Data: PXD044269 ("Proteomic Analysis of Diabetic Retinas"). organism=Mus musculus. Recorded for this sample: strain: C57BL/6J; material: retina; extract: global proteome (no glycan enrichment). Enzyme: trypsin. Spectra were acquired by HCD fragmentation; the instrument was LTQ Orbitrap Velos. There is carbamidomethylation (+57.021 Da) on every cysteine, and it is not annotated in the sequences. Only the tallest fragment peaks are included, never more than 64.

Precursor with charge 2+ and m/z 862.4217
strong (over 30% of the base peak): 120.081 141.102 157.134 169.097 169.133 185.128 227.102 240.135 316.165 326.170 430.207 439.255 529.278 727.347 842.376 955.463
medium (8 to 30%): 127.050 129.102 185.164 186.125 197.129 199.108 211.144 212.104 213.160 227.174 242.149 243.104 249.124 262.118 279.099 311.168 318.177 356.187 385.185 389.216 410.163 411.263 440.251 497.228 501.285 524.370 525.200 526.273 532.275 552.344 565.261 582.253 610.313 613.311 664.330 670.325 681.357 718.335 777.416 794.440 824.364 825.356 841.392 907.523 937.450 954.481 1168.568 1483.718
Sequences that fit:
1) EFPAAMFLVGEGGAAEK (confidence 60%)
Ions assigned: y6 (532.275) | y8 (718.335) | y1-H2O (129.102) | a2 (249.124) | Imm-F (120.081)